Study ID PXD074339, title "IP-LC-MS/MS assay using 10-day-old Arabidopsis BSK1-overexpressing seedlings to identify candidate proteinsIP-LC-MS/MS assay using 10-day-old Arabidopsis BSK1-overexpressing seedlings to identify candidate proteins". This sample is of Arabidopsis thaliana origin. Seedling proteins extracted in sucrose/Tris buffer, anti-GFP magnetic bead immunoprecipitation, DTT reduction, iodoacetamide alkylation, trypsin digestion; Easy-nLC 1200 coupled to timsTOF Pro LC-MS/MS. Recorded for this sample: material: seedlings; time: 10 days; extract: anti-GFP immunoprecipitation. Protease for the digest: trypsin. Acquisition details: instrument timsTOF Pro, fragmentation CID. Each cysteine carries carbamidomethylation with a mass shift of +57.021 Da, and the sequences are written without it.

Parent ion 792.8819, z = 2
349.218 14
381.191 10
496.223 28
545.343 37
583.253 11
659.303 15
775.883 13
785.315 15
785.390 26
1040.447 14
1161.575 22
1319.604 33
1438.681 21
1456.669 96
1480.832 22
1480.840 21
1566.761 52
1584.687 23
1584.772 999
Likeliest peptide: KHDDSSDSPAPVTTK
How sure: 90%
Formula: C65H105N19O27
Monoisotopic mass: 1583.7427 Da
Matched intensity: 87%
Order taken from the database: S6-D7, S8-A10, P11-V12
Peak annotations:
y3: 349.22
y5: 545.34
y13: 1319.60
y14: 1456.67
b3: 381.19
b4: 496.22
b5: 583.25
b7: 785.32
b10: 1040.45
b14: 1438.68
precursor: 1584.77